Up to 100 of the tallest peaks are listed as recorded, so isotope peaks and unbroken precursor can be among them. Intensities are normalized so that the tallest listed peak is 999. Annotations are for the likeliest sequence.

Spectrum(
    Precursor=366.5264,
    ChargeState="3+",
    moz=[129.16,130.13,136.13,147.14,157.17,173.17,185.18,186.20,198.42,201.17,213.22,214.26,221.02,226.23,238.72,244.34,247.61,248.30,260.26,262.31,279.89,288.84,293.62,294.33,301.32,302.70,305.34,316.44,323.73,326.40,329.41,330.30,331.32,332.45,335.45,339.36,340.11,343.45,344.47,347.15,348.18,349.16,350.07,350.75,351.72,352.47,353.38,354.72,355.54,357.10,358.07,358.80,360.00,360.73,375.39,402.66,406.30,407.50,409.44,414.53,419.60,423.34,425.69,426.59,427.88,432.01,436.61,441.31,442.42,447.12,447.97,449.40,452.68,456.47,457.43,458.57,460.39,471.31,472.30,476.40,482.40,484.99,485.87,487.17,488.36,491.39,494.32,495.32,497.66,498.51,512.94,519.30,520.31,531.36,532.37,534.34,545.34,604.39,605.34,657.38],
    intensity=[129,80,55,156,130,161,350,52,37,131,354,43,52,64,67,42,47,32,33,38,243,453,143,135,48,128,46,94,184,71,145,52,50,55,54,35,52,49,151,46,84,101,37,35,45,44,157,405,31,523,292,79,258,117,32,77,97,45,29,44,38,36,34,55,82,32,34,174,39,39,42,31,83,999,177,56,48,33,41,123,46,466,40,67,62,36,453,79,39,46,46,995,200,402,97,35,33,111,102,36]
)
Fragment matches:
129.16: y1-H2O+
136.13: imm(Y)
147.14: y1+
226.23: b2+
294.33: y2+
302.70: b6++
329.41: y5++
360.73: p-H2O+++
441.31: b5+
442.42: b5+ M+1
484.99: y9++
494.32: y4+
495.32: y4+ M+1
604.39: b6+
657.38: y5+
Candidate peptides:
- KPGASYEAFK (confidence 98%)
Modified residues: none; Explained intensity: 18%; Bond coverage: 6 of 9; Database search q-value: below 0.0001; Order not fixed by the main ion series: G3-S5, E7-A8

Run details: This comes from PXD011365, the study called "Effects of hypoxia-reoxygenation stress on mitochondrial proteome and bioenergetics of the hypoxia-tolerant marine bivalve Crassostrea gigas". The origin of the sample is Magallana gigas. The sample: material: gill mitochondria; extract: phosphoprotein-enriched mitochondrial proteins. Digestion protease: trypsin. Fragment tolerance: 0.5 m/z.